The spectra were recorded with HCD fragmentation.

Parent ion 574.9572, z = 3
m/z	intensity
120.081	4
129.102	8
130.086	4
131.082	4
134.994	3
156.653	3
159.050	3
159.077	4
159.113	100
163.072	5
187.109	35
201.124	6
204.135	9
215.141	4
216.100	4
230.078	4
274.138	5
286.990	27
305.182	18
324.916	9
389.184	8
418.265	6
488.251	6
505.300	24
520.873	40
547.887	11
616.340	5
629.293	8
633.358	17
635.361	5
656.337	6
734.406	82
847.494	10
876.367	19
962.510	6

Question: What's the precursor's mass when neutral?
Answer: 1721.850 Da. Working: subtract the proton mass 1.00728 from the m/z, then multiply by 3.

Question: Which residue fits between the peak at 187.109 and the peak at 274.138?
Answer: Difference 87.029, in line with serine (S) (residue mass 87.032).

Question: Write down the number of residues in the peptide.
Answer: 17 residues in total.

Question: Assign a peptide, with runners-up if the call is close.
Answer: {"SVSSTNANDITQSLTGK": "secure"}

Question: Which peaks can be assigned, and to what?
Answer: a2 (159.113) | y7 (734.406) | b2 (187.109) | y5 (505.300) | b9 (876.367) | y3 (305.182) | y6 (633.358) | y8 (847.494) | y2 (204.135) | b7-H2O (629.293) | y1-H2O (129.102) | y4 (418.265) | y9 (962.510) | y4-NH3 2+ (201.124) | y6-NH3 (616.340) | b3 (274.138) | int. ND (230.078) | int. IT (215.141) | int. TN (216.100) | y1-NH3 (130.086) | int. TG-CO (131.082) | int. TG (159.077)

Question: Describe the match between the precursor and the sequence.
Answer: By calculation the m/z is 574.9550, which means an error of +3.8 ppm.

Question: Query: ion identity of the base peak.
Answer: m/z 159.113 is identified as a2, representing the first 2 residues (SV), charge 1+, minus CO.

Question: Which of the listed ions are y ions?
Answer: y2, y3, y4, y5, y6, y7, y8 and y9.